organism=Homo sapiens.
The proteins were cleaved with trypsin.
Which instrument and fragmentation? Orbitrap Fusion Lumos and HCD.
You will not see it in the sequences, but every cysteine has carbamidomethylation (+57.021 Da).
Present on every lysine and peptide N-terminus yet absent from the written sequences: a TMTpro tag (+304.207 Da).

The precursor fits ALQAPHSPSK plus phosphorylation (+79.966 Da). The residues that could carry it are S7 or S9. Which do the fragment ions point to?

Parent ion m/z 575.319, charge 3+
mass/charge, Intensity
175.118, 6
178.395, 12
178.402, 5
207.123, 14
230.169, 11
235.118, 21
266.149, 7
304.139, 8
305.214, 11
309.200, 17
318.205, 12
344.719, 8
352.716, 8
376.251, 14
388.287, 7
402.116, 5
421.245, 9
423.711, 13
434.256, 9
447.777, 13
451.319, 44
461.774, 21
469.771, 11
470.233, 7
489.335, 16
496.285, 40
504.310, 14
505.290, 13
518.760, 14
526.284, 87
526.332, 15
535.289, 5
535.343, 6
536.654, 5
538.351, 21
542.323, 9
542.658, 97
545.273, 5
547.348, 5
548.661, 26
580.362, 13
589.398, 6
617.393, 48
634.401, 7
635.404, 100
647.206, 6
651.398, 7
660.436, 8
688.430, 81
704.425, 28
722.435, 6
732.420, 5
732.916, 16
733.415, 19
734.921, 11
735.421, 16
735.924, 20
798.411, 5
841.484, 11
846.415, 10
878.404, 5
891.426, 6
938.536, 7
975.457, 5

ALQAPHS[Phospho]PSK, with S7 as the site. y3(2+) at 318.205, y2 at 538.351 and y3 at 635.404 can be explained by S7 but not by S9.

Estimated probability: 99%
Fragment ions: 635.404 (y3) | 542.658 (precursor-H3PO4(3+)) | 688.430 (b4) | 617.393 (b3) | 451.319 (y1) | 496.285 (b7-H3PO4(2+)) | 704.425 (y4-H3PO4) | 235.118 (internal PH) | 538.351 (y2) | 461.774 (b6(2+)) | 309.200 (y3-H2O(2+)) | 489.335 (b2) | 207.123 (internal PH-CO) | 518.760 (y6(2+)) | 376.251 (b1) | 505.290 (y7-H3PO4(2+)) | 318.205 (y3(2+)) | 469.771 (y6-H3PO4(2+)) | 841.484 (y5-H3PO4) | 305.214 (intact tag) | 421.245 (y5-H3PO4(2+)) | 352.716 (y4-H3PO4(2+)) | 660.436 (a4) | 938.536 (y6-H3PO4) | 470.233 (y5(2+)) | 589.398 (a3) | 545.273 (b7(2+)) | 402.116 (internal PHS[Phospho])